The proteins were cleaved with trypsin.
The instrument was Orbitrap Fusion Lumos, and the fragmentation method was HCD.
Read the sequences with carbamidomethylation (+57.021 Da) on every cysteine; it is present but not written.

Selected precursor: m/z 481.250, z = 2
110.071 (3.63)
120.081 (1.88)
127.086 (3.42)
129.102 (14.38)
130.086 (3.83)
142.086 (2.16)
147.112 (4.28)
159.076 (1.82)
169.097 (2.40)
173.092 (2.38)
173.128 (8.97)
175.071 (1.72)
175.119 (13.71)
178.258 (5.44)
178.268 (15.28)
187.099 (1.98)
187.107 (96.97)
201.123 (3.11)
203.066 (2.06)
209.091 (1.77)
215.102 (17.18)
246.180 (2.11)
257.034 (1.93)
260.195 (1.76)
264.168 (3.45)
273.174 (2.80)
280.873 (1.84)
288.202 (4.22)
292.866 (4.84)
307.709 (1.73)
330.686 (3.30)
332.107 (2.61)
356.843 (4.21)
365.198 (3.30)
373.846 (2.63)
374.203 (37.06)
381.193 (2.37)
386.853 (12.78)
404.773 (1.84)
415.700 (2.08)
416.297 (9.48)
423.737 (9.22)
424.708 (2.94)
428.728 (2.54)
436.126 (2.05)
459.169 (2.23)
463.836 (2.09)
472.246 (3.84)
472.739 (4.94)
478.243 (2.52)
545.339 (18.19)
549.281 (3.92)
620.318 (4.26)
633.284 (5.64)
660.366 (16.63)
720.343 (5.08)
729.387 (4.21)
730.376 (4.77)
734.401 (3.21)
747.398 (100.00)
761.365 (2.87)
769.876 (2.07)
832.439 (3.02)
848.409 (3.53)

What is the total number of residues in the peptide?
Peptide length = 8 residues.

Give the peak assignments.
175.071: int. SD-CO, 175.119: y(1), 187.107: a(2), 203.066: int. SD, 215.102: b(2), 264.168: y(4)-H2O(2+), 273.174: y(4)(2+), 288.202: y(2), 330.686: y(5)(2+), 332.107: int. SDE, 365.198: y(6)-H2O(2+), 374.203: y(6)(2+), 416.297: y(3), 423.737: y(7)(2+), 472.246: prec-H2O(2+), 472.739: prec-NH3(2+), 545.339: y(4), 660.366: y(5), 729.387: y(6)-H2O, 730.376: y(6)-NH3, 747.398: y(6)

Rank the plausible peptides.
DVSDEKLR
Confidence: 0.99
Alternatives: none

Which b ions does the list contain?
b2.

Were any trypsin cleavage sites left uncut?
Yes, 1; the enzyme did not cut after K6.

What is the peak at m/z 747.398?
The peak at m/z 747.398 is assigned to y(6), which represents the last 6 residues (SDEKLR), charge 1+.

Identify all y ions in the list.
y1, y2, y3, y4, y5, y6 and y7.